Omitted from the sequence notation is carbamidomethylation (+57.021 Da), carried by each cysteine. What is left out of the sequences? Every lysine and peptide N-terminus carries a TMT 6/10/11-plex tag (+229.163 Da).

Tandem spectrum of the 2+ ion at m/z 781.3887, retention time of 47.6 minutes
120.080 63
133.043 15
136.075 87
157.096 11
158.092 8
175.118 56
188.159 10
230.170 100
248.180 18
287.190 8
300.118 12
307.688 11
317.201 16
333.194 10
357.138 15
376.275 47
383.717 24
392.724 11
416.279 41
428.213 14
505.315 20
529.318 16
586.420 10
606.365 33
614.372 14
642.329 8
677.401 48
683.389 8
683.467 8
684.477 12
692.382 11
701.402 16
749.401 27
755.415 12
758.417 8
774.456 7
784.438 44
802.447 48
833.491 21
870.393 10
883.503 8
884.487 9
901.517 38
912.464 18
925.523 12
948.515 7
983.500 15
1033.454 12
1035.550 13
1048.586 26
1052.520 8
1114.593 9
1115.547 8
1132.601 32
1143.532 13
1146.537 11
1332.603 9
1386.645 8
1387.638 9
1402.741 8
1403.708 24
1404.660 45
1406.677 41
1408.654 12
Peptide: GELYGYACMIR
Assignment confidence: almost certain
Mods: only the fixed ones | Calculated mass: 1560.7632 Da | Backbone bonds with an ion: 9 of 10 | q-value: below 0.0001 | Protein: Schlafen family member 11 (SLFN11, Q7Z7L1) | Position in protein: 306-316 | Precursor neutral mass: 1560.763 Da | Order not fixed by the main ion series: M9-I10
What each peak is:
120.080 63 ?
133.043 15 immonium C(cam)
136.075 87 immonium Y
157.096 11 ?
158.092 8 y_1-NH3
175.118 56 y_1
188.159 10 ?
230.170 100 cleaved tag
248.180 18 ?
287.190 8 b_1
300.118 12 ?
307.688 11 ?
317.201 16 ?
333.194 10 ?
357.138 15 ?
376.275 47 ?
383.717 24 ?
392.724 11 ?
416.279 41 ?
428.213 14 ?
505.315 20 ?
529.318 16 b_3
586.420 10 ?
606.365 33 ?
614.372 14 ?
642.329 8 ?
677.401 48 ?
683.389 8 ?
683.467 8 ?
684.477 12 ?
692.382 11 b_4
701.402 16 ?
749.401 27 b_5
755.415 12 ?
758.417 8 ?
774.456 7 ?
784.438 44 ?
802.447 48 ?
833.491 21 ?
870.393 10 y_7
883.503 8 ?
884.487 9 ?
901.517 38 ?
912.464 18 b_6
925.523 12 ?
948.515 7 ?
983.500 15 b_7
1033.454 12 y_8
1035.550 13 ?
1048.586 26 ?
1052.520 8 ?
1114.593 9 ?
1115.547 8 ?
1132.601 32 ?
1143.532 13 b_8
1146.537 11 y_9
1332.603 9 ?
1386.645 8 ?
1387.638 9 b_10
1402.741 8 ?
1403.708 24 ?
1404.660 45 ?
1406.677 41 ?
1408.654 12 ?

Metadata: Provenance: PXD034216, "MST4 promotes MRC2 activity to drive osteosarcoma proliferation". Organism: Homo sapiens. Experimental condition: strain: SaOS-2; material: osteosarcoma cells; tmt mix: MST4 overexpression and empty vector control, three replicates each. Digestion: trypsin. Fragmentation by HCD; spectra measured on Orbitrap Fusion.